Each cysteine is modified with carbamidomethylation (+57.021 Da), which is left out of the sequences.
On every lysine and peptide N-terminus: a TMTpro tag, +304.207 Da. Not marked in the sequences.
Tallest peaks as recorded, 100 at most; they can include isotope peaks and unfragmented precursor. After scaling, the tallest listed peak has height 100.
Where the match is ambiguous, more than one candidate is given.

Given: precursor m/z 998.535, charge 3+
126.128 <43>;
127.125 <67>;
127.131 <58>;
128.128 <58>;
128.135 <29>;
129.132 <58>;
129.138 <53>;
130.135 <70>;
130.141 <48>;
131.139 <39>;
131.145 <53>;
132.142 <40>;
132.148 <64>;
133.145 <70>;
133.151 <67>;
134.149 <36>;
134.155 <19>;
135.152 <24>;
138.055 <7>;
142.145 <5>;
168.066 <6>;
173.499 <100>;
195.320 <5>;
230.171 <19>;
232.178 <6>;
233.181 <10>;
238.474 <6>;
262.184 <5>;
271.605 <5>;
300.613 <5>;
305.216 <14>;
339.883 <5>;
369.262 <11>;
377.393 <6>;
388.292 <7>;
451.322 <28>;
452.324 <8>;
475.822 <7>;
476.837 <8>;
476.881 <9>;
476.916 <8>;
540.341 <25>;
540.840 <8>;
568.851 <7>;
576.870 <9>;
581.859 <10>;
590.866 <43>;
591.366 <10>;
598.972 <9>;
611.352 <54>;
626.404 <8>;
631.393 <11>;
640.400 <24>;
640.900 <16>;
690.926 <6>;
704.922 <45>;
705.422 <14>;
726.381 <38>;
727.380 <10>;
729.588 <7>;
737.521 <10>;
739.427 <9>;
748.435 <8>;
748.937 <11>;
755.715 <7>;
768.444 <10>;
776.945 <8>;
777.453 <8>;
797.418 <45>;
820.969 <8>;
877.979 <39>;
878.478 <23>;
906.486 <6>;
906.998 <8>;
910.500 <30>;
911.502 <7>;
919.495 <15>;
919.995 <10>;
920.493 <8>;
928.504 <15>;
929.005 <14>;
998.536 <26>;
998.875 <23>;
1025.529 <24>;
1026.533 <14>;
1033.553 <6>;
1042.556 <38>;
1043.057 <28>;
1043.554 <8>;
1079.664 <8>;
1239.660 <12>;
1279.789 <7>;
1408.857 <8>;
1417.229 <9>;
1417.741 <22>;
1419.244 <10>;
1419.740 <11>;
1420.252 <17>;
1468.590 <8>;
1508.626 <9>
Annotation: 451.32 y1, 611.35 y2, 726.38 y3, 797.42 y4, 910.50 y5, 1025.53 y6, 1239.66 y8, 737.52 b1, 369.26 b1^2, 475.82 b3^2, 1079.66 b4, 540.34 b4^2, 590.87 b5^2, 1279.79 b6, 640.40 b6^2, 704.92 b7^2, 748.44 b8^2, 776.95 b9^2, 877.98 b11^2, 928.50 b12^2, 1042.56 b14^2, 581.86 b5-H2O^2, 631.39 b6-H2O^2, 739.43 b8-H2O^2, 919.50 b12-H2O^2, 1033.55 b14-H2O^2, 998.54 parent^3, 305.22 intact tag, 126.13 reporter, 127.13 reporter, 127.13 reporter, 128.13 reporter, 128.14 reporter, 129.13 reporter, 129.14 reporter, 130.14 reporter, 130.14 reporter, 131.14 reporter, 131.15 reporter, 132.14 reporter, 132.15 reporter, 133.15 reporter, 133.15 reporter, 134.15 reporter, 134.16 reporter, 135.15 reporter, 452.32 y1 isotope, 540.84 b4^2 isotope, 591.37 b5^2 isotope, 640.90 b6^2 isotope, 705.42 b7^2 isotope, 727.38 y3 isotope, 748.94 b8^2 isotope, 777.45 b9^2 isotope, 878.48 b11^2 isotope, 911.50 y5 isotope, 920.00 b12-H2O^2 isotope, 920.49 b12-H2O^2 2nd isotope, 929.01 b12^2 isotope, 998.88 parent^3 isotope, 1026.53 y6 isotope, 1043.06 b14^2 isotope, 1043.55 b14^2 2nd isotope
Sequence: KVNETVESGSDTLDLADCK 99%
PTMs: only the fixed ones
Monoisotopic mass: 2992.5845 Da
Matched intensity: 81%
Cleavages seen: 16 of 18
Source protein: Leucine-rich repeat-containing protein 20 (Lrrc20, Q8CI70)
Protein positions: 15-33
Taxon: Mus musculus
Measured neutral mass: 2992.583 Da

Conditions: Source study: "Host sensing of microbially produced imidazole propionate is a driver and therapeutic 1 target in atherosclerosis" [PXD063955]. The sample originates from Mus musculus. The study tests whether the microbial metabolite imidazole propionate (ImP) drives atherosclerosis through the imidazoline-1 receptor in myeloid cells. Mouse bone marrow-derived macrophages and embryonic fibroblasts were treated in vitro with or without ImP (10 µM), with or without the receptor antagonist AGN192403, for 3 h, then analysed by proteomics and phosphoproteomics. Digestion enzyme: trypsin. Spectra were acquired by HCD fragmentation; the instrument was Orbitrap Fusion.